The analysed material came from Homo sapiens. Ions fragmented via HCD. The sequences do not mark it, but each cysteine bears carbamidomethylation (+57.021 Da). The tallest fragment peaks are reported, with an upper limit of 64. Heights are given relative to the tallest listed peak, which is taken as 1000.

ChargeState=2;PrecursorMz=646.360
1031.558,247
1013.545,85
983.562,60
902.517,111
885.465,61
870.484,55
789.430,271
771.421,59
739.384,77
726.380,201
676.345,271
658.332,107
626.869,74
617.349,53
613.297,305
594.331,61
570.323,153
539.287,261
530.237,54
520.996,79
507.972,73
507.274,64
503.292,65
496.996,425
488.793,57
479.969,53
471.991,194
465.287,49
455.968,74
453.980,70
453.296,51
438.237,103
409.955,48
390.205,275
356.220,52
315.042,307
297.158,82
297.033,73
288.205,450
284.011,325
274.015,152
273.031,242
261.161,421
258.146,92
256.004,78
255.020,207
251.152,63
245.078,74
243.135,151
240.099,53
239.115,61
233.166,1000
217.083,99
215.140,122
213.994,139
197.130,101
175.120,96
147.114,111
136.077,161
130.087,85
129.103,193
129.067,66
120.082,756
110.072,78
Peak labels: {"y1": 147.11, "y3": 438.24, "y4": 539.29, "y5": 676.35, "y6": 789.43, "y7": 902.52, "y8": 1031.56, "b2": 261.16, "b3": 390.21, "b4": 503.29, "y1-H2O": 129.10, "y1-NH3": 130.09, "y2-NH3": 258.15, "y5-H2O": 658.33, "y6-H2O": 771.42, "y8-H2O": 1013.55, "y8-H2O(2+)": 507.27, "a2": 233.17, "int(LE-CO)": 215.14, "int(HT)": 239.12, "int(LE)": 243.14, "int(LH)": 251.15, "int(LEI)": 356.22, "int(ILHT)": 465.29, "int(HTYQ)": 530.24, "imm. H": 110.07, "imm. F": 120.08, "imm. Y": 136.08}
Matches:
1) FLEILHTYQK (0.99)
Explained intensity: 53%
Neutral mass: 1290.705 Da
Residues whose order the peaks leave open: F1-L2, Y8-Q9